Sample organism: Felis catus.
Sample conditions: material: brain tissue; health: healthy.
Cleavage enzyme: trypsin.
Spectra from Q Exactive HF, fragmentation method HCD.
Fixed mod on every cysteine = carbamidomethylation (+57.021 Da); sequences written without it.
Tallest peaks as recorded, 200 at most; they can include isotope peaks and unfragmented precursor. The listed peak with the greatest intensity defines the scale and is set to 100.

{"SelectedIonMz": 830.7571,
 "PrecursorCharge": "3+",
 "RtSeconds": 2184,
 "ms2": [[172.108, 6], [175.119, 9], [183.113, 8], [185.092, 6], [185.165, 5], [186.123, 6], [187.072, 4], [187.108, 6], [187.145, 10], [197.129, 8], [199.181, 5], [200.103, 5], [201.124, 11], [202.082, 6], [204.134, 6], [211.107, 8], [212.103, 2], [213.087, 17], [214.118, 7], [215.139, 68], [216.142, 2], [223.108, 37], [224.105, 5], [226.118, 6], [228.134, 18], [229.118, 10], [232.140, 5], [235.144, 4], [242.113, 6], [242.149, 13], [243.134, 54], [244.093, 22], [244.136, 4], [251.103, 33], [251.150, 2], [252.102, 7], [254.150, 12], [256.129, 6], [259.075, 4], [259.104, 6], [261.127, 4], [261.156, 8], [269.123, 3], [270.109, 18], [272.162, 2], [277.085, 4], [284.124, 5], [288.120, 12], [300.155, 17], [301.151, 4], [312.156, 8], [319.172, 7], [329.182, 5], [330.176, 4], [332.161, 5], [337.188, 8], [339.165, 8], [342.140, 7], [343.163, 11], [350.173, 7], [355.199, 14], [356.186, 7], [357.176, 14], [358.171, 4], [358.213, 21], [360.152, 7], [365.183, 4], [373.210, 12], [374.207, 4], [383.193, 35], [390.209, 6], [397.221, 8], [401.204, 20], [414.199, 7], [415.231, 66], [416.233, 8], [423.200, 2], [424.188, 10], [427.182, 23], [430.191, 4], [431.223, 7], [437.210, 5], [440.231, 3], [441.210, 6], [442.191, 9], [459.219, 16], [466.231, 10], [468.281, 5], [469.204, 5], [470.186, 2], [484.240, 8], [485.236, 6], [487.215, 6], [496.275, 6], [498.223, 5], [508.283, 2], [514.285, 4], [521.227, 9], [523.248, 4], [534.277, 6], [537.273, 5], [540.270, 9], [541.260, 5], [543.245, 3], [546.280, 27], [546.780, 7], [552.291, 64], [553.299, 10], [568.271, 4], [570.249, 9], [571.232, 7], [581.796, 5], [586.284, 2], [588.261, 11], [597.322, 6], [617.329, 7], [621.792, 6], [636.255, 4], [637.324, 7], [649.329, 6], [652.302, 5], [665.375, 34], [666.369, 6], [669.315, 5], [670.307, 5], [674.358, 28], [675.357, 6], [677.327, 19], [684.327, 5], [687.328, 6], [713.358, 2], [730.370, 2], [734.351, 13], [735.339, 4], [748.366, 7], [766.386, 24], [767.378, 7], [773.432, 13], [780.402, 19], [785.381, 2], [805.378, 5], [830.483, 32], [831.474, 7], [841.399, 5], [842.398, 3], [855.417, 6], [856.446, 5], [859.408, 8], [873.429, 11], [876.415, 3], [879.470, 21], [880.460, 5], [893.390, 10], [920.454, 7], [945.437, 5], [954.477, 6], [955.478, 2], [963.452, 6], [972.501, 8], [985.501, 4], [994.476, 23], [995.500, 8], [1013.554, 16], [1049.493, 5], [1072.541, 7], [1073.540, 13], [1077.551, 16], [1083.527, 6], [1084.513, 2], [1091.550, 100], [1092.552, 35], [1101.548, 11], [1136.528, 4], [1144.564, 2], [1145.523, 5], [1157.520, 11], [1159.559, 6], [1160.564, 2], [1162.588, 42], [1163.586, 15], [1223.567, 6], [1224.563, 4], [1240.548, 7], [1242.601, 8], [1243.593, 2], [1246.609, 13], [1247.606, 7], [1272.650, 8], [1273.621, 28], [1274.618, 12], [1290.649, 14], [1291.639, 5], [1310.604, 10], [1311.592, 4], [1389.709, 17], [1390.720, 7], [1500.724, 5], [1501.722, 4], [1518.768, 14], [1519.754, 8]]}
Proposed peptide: IEGTITGSNVEVQAPDVDIHGPGGK
Chance of being right: 99%
PTMs: none
Formula: C106H172N30O39
Theoretical neutral mass: 2489.2398 Da
Precursor mass error: +3.9 ppm
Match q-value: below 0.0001
Protein's organism: Felis catus
What each peak is: 172.108 (QA-CO internal), 185.092 (PD-CO internal), 186.123 (y2-H2O), 187.072 (EG internal), 187.108 (y2-NH3), 200.103 (QA internal), 201.124 (VE-CO internal), 202.082 (SN internal), 204.134 (y2), 211.107 (VE-H2O internal), 212.103 (GPG internal), 213.087 (PD internal), 214.118 (NV internal), 215.139 (a2), 216.142 (a2 isotope), 228.134 (VQ internal), 229.118 (VE internal), 243.134 (b2), 244.136 (b2 isotope), 251.150 (IH internal), 259.104 (GSN internal), 261.156 (y3), 269.123 (GPGG internal), 270.109 (EGT-H2O internal), 272.162 (a3), 284.124 (APD internal), 288.120 (EGT internal), 300.155 (b3), 301.151 (SNV internal), 312.156 (PDV internal), 339.165 (EVQ-H2O internal), 343.163 (NVE internal), 357.176 (EVQ internal), 358.171 (GSNV internal), 358.213 (y4), 360.152 (TGSN internal), 373.210 (a4), 383.193 (b4-H2O), 401.204 (b4), 415.231 (y5), 416.233 (y5 isotope), 423.200 (DIHG internal), 427.182 (PDVD internal), 430.191 (SNVE internal), 496.275 (b5-H2O), 514.285 (b5), 537.273 (y11-H2O^2+), 540.270 (PDVDI internal), 546.280 (y11^2+), 546.780 (y11^2+ isotope), 552.291 (y6), 553.299 (y6 isotope), 581.796 (y12^2+), 597.322 (b6-H2O), 665.375 (y7), 677.327 (PDVDIH internal), 780.402 (y8), 855.417 (b9-H2O), 873.429 (b9), 879.470 (y9), 972.501 (b10), 1073.540 (y11-H2O), 1083.527 (b11-H2O), 1084.513 (b11-NH3), 1091.550 (y11), 1092.552 (y11 isotope), 1101.548 (b11), 1144.564 (y12-H2O), 1162.588 (y12), 1163.586 (y12 isotope), 1272.650 (y13-H2O), 1273.621 (y13-NH3), 1274.618 (y13-NH3 isotope), 1290.649 (y13), 1389.709 (y14), 1390.720 (y14 isotope), 1518.768 (y15)